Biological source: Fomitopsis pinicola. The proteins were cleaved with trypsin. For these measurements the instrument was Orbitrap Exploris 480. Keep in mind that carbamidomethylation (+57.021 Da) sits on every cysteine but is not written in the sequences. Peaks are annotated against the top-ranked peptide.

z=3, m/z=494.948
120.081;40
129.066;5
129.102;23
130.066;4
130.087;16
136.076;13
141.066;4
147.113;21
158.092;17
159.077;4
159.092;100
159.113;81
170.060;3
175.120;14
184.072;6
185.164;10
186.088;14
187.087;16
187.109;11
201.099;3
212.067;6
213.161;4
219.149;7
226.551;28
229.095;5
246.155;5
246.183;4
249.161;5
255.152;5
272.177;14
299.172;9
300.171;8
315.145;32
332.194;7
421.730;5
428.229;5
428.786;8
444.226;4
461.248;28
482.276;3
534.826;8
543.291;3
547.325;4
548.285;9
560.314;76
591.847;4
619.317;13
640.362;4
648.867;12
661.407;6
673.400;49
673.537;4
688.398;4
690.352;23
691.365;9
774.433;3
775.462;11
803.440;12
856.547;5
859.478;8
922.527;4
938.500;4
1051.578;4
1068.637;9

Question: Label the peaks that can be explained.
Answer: y1 = 147.113, y2 = 246.183, y7++ = 428.786, y9 = 1068.637, y9++ = 534.826, y10++ = 591.847, y11++ = 648.867, b2 = 187.109, y1-H2O = 129.102, y1-NH3 = 130.087, y11-NH3++ = 640.362, a2 = 159.113, int PDLR = 482.276

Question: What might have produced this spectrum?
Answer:
1. SVNNPDLRVELVK - 0.99
Likely also present: GAWIVNTAR/2 at m/z 494.27, with b2 = 129.066, y1 = 175.120, y2 = 246.155, b3 = 315.145, b4 = 428.229, y4 = 461.248, y5 = 560.314, y6 = 673.400, y7 = 859.478